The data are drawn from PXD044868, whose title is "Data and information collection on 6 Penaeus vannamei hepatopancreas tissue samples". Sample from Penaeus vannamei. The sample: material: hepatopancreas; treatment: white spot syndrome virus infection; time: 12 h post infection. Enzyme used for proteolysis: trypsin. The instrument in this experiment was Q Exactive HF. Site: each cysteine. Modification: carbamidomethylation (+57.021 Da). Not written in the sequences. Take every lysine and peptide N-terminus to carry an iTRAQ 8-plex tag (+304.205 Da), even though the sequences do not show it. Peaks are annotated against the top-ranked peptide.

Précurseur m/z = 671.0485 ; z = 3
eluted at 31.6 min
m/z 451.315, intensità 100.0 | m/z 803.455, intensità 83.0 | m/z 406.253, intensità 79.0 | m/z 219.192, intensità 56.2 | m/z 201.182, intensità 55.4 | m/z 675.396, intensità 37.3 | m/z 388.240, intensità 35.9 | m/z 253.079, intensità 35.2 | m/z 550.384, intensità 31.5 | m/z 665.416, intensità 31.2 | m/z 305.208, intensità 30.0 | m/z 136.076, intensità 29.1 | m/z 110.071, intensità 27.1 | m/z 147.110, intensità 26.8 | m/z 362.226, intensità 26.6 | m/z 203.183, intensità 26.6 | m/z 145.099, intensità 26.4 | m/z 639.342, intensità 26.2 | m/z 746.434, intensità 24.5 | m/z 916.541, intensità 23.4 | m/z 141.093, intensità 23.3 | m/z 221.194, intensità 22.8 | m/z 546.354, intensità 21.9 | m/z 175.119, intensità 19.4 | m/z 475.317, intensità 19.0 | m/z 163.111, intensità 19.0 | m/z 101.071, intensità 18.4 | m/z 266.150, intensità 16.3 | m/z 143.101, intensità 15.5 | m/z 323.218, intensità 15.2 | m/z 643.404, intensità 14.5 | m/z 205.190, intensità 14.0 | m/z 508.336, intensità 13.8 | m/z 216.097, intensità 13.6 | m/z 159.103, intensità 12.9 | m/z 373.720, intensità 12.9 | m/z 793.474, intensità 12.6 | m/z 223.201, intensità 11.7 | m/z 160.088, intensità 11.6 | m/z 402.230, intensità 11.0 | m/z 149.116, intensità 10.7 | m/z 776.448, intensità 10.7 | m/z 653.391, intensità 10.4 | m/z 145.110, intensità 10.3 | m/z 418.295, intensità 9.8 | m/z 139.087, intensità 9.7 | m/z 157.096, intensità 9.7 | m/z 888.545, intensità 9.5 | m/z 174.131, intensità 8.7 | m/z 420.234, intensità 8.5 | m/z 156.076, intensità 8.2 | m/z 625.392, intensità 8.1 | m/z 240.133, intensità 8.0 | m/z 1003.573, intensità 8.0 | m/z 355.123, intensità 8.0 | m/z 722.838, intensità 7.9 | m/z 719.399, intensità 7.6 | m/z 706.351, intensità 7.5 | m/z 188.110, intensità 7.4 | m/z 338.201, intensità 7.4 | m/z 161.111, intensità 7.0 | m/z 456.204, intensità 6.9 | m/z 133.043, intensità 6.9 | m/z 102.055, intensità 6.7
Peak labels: y1 = 451.315 | y2 = 550.384 | y3 = 665.416 | y4 = 793.474 | b2 = 475.317 | b3 = 546.354 | b4 = 675.396 | b5 = 746.434 | b6 = 803.455 | b7 = 916.541 | b8 = 1003.573 | y4-NH3 = 776.448 | a7 = 888.545 | imm Q = 101.071 | imm E = 102.055
Hits:
  GLAEAGISSQQDVK, very high
Modified residues: only the fixed ones; Calculated monoisotopic mass: 2010.1207 Da; Error: +1.5 ppm; Explained intensity: 33%; Measured neutral mass: 2010.124 Da; Residues whose order the peaks leave open: G1-L2, S9-Q10